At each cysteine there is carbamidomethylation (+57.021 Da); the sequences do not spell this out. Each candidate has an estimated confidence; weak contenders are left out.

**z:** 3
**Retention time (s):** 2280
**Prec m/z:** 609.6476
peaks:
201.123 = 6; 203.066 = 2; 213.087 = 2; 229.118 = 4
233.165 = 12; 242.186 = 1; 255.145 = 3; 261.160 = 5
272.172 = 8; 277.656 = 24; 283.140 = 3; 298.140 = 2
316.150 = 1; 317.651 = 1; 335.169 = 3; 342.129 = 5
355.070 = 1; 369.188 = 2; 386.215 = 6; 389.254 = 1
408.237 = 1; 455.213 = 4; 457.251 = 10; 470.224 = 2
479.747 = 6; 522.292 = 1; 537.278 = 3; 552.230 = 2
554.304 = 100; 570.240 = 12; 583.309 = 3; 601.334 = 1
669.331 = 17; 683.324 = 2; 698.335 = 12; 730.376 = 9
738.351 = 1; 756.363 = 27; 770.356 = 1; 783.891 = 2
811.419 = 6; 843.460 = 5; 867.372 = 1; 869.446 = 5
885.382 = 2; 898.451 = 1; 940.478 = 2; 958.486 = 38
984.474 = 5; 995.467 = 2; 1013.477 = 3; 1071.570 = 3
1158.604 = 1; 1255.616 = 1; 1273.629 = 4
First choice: FLKPDELDLSDPANPR, confident
Elemental formula: C81H127N21O27; Precursor mass error: -0.0 ppm; Cleavages seen: 12 of 15; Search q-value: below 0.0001; Protein match: leucine--tRNA ligase (CTHT_0067600, G0SGU5); Residues: 648-663; Organism: Chaetomium thermophilum; Measured neutral mass: 1825.921 Da
Assigned peaks: y2 = 272.17, y3 = 386.22, y4 = 457.25, y5 = 554.30, y5(2+) = 277.66, y6 = 669.33, y6(2+) = 335.17, y7 = 756.36, y8 = 869.45, y9 = 984.47, y14(2+) = 783.89, b2 = 261.16, b3 = 389.25, b5 = 601.33, b6 = 730.38, b7 = 843.46, b8 = 958.49, b8(2+) = 479.75, b9 = 1071.57, b10 = 1158.60, b11 = 1273.63, y2-NH3 = 255.15, y3-NH3 = 369.19, y5-NH3 = 537.28, y7-H2O = 738.35, b8-H2O = 940.48, b11-H2O = 1255.62, a2 = 233.17, LS internal = 201.12, SD internal = 203.07, PD internal = 213.09, LD internal = 229.12, LK internal = 242.19, PAN internal = 283.14, DLS-H2O internal = 298.14, DLS internal = 316.15, PDE internal = 342.13, PDEL internal = 455.21, KPDE internal = 470.22, PDELD internal = 570.24, PDELDL internal = 683.32

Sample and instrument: Sample origin: Thermochaetoides thermophila. Experimental condition: material: purified mitochondrial complex I. The sample was digested using trypsin. For these measurements the instrument was Orbitrap Fusion Lumos and fragmentation was done by HCD.